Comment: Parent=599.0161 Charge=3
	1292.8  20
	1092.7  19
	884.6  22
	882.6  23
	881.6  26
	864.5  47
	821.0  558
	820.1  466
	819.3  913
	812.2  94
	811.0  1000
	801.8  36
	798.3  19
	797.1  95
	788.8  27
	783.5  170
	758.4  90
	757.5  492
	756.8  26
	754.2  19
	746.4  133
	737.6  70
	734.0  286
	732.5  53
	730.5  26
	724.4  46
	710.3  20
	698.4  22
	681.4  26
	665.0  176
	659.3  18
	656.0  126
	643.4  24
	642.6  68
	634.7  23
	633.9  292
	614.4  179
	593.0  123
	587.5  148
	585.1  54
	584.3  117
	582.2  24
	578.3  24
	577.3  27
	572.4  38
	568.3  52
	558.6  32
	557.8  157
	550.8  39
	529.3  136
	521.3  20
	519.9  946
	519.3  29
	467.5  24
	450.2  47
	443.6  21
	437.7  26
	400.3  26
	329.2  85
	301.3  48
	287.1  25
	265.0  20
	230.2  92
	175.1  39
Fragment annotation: 175.1 (y1) | 568.3 (y4) | 681.4 (y5) | 519.9 (y6^2) | 577.3 (y7^2) | 633.9 (y8^2) | 698.4 (y9^2) | 734.0 (y10^2) | 329.2 (b1) | 400.3 (b2) | 529.3 (b3) | 757.5 (b5) | 557.8 (b6^2) | 665.0 (b8^2) | 746.4 (b9^2) | 811.0 (b10^2) | 287.1 (y2-NH3) | 450.2 (y3-NH3) | 656.0 (b8-H2O^2) | 737.6 (b9-H2O^2) | 301.3 (a1) | 614.4 (b7^2 or a4) | 593.0 (precursor-H2O^3) | 758.4 (b5 M+1)
Matches: {"[TMT6plex]-VAELDK[TMT6plex]ITYER": "99%"}
Modifications: a TMT 6/10/11-plex tag on the N-terminus and a TMT 6/10/11-plex tag on K6; Formula: C75[13C]8H137N17[15N]2O24; Calculated mass: 1794.0293 Da; Intensity explained: 56%; Bond coverage: 10 of 10; Protein: Structural maintenance of chromosomes protein 4 (SMC4, Q9NTJ3); Location: 1107-1117; Protein's organism: Homo sapiens

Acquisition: Sample species: Homo sapiens. Sample details: fraction: 5. Digest: trypsin. Spectra were recorded on Orbitrap Fusion Lumos using CID fragmentation. Expect fragment mass errors of up to 0.5 m/z.